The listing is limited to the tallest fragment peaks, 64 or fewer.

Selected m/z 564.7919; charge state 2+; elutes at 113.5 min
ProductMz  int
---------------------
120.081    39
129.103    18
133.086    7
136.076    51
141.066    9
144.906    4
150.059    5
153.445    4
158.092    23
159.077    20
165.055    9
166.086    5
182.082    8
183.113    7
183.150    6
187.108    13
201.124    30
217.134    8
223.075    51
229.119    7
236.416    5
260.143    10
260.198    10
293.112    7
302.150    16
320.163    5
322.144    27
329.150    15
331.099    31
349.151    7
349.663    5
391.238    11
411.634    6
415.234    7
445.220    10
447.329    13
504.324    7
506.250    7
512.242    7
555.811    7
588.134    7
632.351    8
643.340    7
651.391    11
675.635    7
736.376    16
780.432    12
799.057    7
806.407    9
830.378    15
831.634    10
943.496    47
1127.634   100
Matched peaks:
| m/z | ion |
|---|---|
| 120.081 | imm. F |
| 136.076 | imm. Y |
| 158.092 | a2 |
| 260.198 | y2 |
| 349.151 | b3 |
| 391.238 | y3 |
| 504.324 | y4 |
| 651.391 | y5 |
| 780.432 | y6 |
| 943.496 | y7 |
Putative peptide: NAYEFIMKL
Chance of being right: 99%
Alternative assignments: n/a
Mods: none | Molecular formula: C53H81N11O14S | Precursor mass error: +0.6 ppm | Cleavages seen: 6 of 8 | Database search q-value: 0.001 | From protein: Phosphatidylcholine translocator ABCB4 (ABCB4, P21439) | Species: Homo sapiens | Neutral mass: 1127.569 Da | Stretches of unproven order: N1-A2, K8-L9

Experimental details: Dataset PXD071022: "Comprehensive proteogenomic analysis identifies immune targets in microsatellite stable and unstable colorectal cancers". organism=Homo sapiens. Protease: none. Mass spectrometer: Orbitrap Ascend.